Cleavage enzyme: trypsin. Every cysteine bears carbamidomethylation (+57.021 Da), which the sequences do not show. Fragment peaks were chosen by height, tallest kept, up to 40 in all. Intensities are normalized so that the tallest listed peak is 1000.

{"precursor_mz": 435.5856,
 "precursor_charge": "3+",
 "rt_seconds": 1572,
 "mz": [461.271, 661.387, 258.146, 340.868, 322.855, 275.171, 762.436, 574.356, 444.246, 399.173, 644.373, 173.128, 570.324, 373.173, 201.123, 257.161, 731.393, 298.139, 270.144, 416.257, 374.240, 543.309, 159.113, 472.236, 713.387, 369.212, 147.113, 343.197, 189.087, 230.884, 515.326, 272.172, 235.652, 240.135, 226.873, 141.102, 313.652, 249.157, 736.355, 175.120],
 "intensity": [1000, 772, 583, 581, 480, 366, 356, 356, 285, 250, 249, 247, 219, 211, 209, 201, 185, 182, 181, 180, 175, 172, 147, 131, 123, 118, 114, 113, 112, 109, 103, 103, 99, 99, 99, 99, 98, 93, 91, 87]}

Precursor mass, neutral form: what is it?
It is 1303.735 Da, since (m/z − 1.00728) × 3 gives that value.

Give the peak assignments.
- 147.113: y1 +K
- 275.171: y2 +Q
- 374.240: y3 +V
- 461.271: y4 +S
- 574.356: y5 +L
- 661.387: y6 +S
- 762.436: y7 +T
- 343.197: b3 +VKD
- 444.246: b4 +T
- 543.309: b5 +V
- 731.393: b7 +TS
- 257.161: y2-H2O
- 258.146: y2-NH3
- 713.387: b7-H2O
- 173.128: internal-TV-CO
- 189.087: internal-TS
- 201.123: internal-TV

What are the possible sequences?
  VKDTVTSLSVQK | secure, 99%

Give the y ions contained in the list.
y1, y2, y3, y4, y5, y6 and y7.

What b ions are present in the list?
b3, b4, b5 and b7.